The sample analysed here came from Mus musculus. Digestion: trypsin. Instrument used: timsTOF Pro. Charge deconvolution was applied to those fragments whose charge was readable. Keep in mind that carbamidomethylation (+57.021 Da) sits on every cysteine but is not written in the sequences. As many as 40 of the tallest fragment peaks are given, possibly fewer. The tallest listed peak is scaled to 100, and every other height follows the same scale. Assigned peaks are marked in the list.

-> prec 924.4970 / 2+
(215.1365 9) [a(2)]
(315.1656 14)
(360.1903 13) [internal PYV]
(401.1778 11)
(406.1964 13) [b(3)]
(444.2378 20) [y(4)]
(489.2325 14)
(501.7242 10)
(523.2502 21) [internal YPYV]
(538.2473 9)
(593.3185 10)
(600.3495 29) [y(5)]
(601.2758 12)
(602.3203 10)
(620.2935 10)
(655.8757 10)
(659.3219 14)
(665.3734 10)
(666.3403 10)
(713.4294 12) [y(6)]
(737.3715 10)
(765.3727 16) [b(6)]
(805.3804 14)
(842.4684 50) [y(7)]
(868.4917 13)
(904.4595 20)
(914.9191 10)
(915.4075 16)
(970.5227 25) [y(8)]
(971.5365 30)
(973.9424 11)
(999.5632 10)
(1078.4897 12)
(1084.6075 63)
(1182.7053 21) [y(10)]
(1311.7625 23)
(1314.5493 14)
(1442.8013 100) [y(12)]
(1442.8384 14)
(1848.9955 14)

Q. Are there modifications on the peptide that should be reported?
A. No reportable modification.

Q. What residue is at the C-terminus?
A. The residue is asparagine (N).

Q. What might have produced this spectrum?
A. EIYPYVIQELRPTLN
Assignment confidence: 99%